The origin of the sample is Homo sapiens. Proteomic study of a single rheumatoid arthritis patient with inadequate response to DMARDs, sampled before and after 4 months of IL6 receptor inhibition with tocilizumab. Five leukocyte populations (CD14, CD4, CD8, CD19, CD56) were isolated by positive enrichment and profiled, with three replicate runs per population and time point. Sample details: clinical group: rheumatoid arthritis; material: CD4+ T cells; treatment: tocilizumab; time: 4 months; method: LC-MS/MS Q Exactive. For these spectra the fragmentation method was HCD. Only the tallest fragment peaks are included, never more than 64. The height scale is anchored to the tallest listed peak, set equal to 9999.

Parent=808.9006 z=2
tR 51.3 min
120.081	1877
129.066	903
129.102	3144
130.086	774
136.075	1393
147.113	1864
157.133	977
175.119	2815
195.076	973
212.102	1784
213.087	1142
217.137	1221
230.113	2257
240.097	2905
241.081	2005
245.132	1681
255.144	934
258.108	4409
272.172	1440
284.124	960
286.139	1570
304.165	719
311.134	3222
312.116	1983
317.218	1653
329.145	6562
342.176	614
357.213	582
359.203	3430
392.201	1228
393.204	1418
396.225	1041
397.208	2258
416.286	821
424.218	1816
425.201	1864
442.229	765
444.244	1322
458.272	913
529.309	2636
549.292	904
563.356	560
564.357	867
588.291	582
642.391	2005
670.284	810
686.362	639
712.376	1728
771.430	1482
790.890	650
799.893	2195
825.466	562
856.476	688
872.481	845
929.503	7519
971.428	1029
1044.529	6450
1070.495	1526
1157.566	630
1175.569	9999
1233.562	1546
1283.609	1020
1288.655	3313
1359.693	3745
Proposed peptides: {"QEAIMDGTEIAVSPR": 0.99}
Modified residues: none; Precursor error: -0.6 ppm; Matched intensity: 67%; Protein: E3 ubiquitin-protein ligase RING1 (RING1, Q06587); Measured neutral mass: 1615.787 Da
Ions assigned: y11+ (1175.569), y9+ (929.503), b3+ (329.145), y10+ (1044.529), b2+ (258.108), y13+ (1359.693), y3+ (359.203), y12+ (1288.655), b3-H2O+ (311.134), b2-H2O+ (240.097), y1+ (175.119), y5+ (529.309), a2+ (230.113), prec-H2O++ (799.893), b2-NH3+ (241.081), y6+ (642.391), b3-NH3+ (312.116), b4-NH3+ (425.201), b4-H2O+ (424.218), internal IM (245.132), y7+ (771.430), y2+ (272.172), internal IM-CO (217.137), y2-NH3+ (255.144), y4+ (458.272), y8+ (872.481), b6-H2O+ (670.284), b4+ (442.229), y11-H2O+ (1157.566), y3-NH3+ (342.176), y11++ (588.291)